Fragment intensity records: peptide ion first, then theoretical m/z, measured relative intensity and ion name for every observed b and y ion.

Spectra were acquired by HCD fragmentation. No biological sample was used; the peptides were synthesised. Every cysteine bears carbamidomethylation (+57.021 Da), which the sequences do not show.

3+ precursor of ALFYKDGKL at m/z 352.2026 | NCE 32
132.102 : 33 y1+
185.128 : 21 b2+
260.197 : 27 y2+
280.674 : 6 y5++
317.218 : 46 y3+
362.205 : 12 y6++
432.245 : 60 y4+
435.740 : 8 y7++
560.340 : 100 y5+
723.404 : 61 y6+
870.472 : 15 y7+

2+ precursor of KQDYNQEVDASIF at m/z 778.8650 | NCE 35
166.086 : 47 y1+
257.161 : 9 b2+
279.170 : 42 y2+
389.180 : 26 b6++
453.701 : 45 b7++
503.235 : 5 b8++
535.251 : 28 b4+
560.749 : 13 b9++
649.294 : 30 b5+
777.353 : 49 b6+
906.395 : 100 b7+
1005.464 : 52 b8+
1120.491 : 32 b9+
1191.528 : 11 b10+
1278.560 : 20 b11+

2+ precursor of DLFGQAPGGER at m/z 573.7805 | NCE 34
175.119 : 10 y1+
229.118 : 39 b2+
258.132 : 9 y5++
357.680 : 1 y7++
361.183 : 2 y3+
376.187 : 9 b3+
418.204 : 5 y4+
433.208 : 4 b4+
459.725 : 2 y9++
515.257 : 100 y5+
516.267 : 17 y10++
561.267 : 1 b5+
586.294 : 52 y6+
632.304 : 2 b6+
714.353 : 16 y7+
771.374 : 72 y8+
918.443 : 26 y9+

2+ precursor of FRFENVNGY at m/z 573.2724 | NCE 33
182.081 : 53 y1+
239.103 : 35 y2+
304.177 : 13 b2+
347.669 : 3 b5++
353.146 : 5 y3+
397.203 : 3 b6++
451.245 : 4 b3+
482.735 : 9 b8++
580.288 : 32 b4+
694.331 : 100 b5+
793.399 : 37 b6+
907.442 : 42 b7+
964.464 : 20 b8+

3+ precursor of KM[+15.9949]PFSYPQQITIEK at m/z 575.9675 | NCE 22
147.113 : 3 y1+
276.138 : 3 b2+
276.155 : 2 y2+
366.219 : 1 y6++
385.681 : 2 b6++
389.239 : 2 y3+
434.207 : 5 b7++
478.774 : 100 y8++
490.287 : 9 y4+
498.236 : 5 b8++
520.259 : 3 b4+
560.306 : 5 y9++
562.266 : 6 b9++
603.371 : 14 y5+
607.291 : 16 b5+
618.808 : 2 b10++
669.332 : 1 b11++
725.882 : 4 y12++
731.430 : 20 y6+
770.354 : 42 b6+
859.488 : 7 y7+
956.541 : 18 y8+
995.466 : 2 b8+

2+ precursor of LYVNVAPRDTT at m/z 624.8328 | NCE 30
120.066 : 5 y1+
221.113 : 2 y2+
277.155 : 87 b2+
376.223 : 12 b3+
437.225 : 1 y8++
486.759 : 2 y9++
490.266 : 11 b4+
492.241 : 3 y4+
589.294 : 61 y5+
660.331 : 100 y6+
759.400 : 35 y7+
873.442 : 82 y8+
972.511 : 61 y9+
1135.574 : 7 y10+

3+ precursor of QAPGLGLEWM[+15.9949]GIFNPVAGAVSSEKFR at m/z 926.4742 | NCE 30
175.119 : 15 y1+
200.103 : 18 b2+
297.156 : 3 b3+
322.187 : 3 y2+
426.732 : 5 y7++
450.282 : 3 y3+
462.251 : 3 y8++
467.261 : 3 b5+
490.762 : 8 y9++
526.280 : 14 y10++
624.341 : 35 y12++
637.367 : 7 b7+
666.357 : 14 y5+
681.362 : 7 y13++
753.389 : 45 y6+
754.896 : 7 y14++
766.409 : 8 b8+
839.949 : 3 y16++
852.457 : 26 y7+
913.467 : 11 y17++
923.495 : 15 y8+
952.489 : 7 b9+
980.516 : 70 y9+
1006.507 : 14 y18++
1051.553 : 100 y10+
1071.028 : 7 y19++
1099.524 : 5 b10+
1127.570 : 3 y20++
1150.621 : 12 y11+
1156.081 : 12 y21++
1247.674 : 49 y12+
1269.630 : 8 b12+
1289.660 : 22 y24++
1361.717 : 14 y13+
1508.786 : 9 y14+
1530.741 : 3 b14+

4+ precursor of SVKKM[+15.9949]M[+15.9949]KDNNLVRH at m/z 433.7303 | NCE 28
156.077 : 18 y1+
187.108 : 11 b2+
206.127 : 3 y3++
262.669 : 8 y4++
312.178 : 20 y2+
319.690 : 2 y5++
376.712 : 3 y6++
403.530 : 4 b10+++
411.246 : 100 y3+
430.541 : 1 y10+++
433.235 : 19 b7++
434.225 : 54 y7++
441.225 : 3 b11+++
473.239 : 5 y11+++
490.749 : 2 b8++
498.273 : 2 y8++
515.938 : 45 y12+++
524.330 : 13 y4+
526.281 : 9 b13+++
547.770 : 6 b9++
548.961 : 5 y13+++
604.792 : 21 b10++
638.373 : 2 y5+
645.308 : 2 y10++
661.334 : 3 b11++

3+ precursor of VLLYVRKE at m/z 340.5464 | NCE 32
148.060 : 4 y1+
213.160 : 4 b2+
276.155 : 6 y2+
347.698 : 10 y5++
404.240 : 6 y6++
432.257 : 8 y3+
531.325 : 49 y4+
694.388 : 100 y5+
807.472 : 21 y6+

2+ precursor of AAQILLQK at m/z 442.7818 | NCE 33
143.081 : 62 b2+
147.113 : 100 y1+
271.140 : 35 b3+
275.171 : 51 y2+
384.224 : 16 b4+
388.255 : 53 y3+
501.340 : 78 y4+
614.424 : 69 y5+
742.482 : 39 y6+

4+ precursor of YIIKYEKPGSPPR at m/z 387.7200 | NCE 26
175.119 : 9 y1+
185.116 : 10 y3++
272.172 : 30 y2+
277.155 : 12 b2+
305.669 : 25 y6++
344.182 : 2 y9+++
369.224 : 28 y3+
369.716 : 15 y7++
386.880 : 48 y10+++
390.239 : 1 b3+
424.575 : 87 y11+++
426.236 : 1 b11+++
434.238 : 8 y8++
456.257 : 9 y4+
462.270 : 75 y12+++
513.278 : 13 y5+
515.769 : 100 y9++
518.334 : 2 b4+
579.817 : 100 y10++
610.331 : 54 y6+
636.359 : 12 y11++
738.426 : 5 y7+
867.468 : 2 y8+
1030.532 : 2 y9+